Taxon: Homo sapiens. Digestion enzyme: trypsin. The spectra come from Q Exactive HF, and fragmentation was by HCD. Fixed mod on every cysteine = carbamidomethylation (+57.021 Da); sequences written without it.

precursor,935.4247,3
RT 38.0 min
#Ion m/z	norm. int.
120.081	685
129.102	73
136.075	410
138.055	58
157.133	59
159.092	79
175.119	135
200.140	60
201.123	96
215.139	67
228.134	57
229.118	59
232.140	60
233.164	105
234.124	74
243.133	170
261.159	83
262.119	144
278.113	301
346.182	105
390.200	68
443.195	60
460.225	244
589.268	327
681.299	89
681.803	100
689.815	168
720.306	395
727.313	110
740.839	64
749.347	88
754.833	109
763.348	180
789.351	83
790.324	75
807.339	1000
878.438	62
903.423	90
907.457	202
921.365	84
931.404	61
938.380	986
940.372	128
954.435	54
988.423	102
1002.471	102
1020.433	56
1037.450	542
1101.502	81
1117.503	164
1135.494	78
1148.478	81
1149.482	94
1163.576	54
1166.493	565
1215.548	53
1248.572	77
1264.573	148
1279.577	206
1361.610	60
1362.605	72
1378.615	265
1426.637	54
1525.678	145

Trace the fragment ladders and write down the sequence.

The precursor at m/z 935.4247 with charge 3+ has a neutral mass of 2803.252 Da.

Reading the y ions from the C-terminus, with water plus a proton (19.018) as the start:
y1 175.119: +156.101 = R
y2 232.140: +57.021 = G
y3 346.182: +114.042 = N
y4 460.225: +114.043 = N
y5 589.268: +129.043 = E
y6 720.306: +131.038 = M
y7 807.339: +87.033 = S
y8 938.380: +131.041 = M
y9 1037.450: +99.070 = V
y10 1166.493: +129.043 = E
y11 1279.577: +113.084 = L/I
y12 1426.637: +147.060 = F
What remains between the final y ion and the whole peptide (MH+)? 1377.62 = residues left unassigned

The b series is read from the N-terminus and starts from a proton (1.007):
b2 278.113: +277.106 = perhaps N + Y (order unknown)
b(n) 1002.471: +724.358 = residues left unassigned
b(n) 1117.503: +115.032 = D
b(n) 1264.573: +147.070 = F
b(n) 1378.615: +114.042 = N
b(n) 1525.678: +147.063 = F

Partial sequence: [277.106 Da][724.358 Da]DFNFLEVMSMENNGR. L stands for leucine or isoleucine, which have the same mass.

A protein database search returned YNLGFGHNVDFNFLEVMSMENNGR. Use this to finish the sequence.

The gap of 277.106 is YN, calculated 277.106.
The gap of 724.358 is LGFGHNV, calculated 724.366.
The peptide's calculated mass is 2803.248 Da.

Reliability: 99%
Matched peaks:
- y(1), 175.119
- y(2), 232.140
- y(3), 346.182
- y(4), 460.225
- y(5), 589.268
- y(6), 720.306
- y(7), 807.339
- y(8), 938.380
- y(9), 1037.450
- y(10), 1166.493
- y(11), 1279.577
- y(12), 1426.637
- b(2), 278.113
- b(9), 1002.471
- b(10), 1117.503
- b(11), 1264.573
- b(12), 1378.615
- b(12)^2, 689.815
- b(13), 1525.678
- b(13)^2, 763.348
- y(4)-NH3, 443.195
- y(10)-H2O, 1148.478
- b(12)-NH3^2, 681.299
- b(13)-NH3^2, 754.833
- int(NL-CO), 200.140
- int(EV-CO), 201.123
- int(LE-CO), 215.139
- int(NL), 228.134
- int(EV), 229.118
- int(FL-CO), 233.164
- int(FN-CO), 234.124
- int(LE), 243.133
- int(FL), 261.159
- int(FN), 262.119
- int(FLE), 390.200
- F immonium, 120.081
- Y immonium, 136.075
- b(12)-NH3^2 13C, 681.803
- y(10)-H2O 13C, 1149.482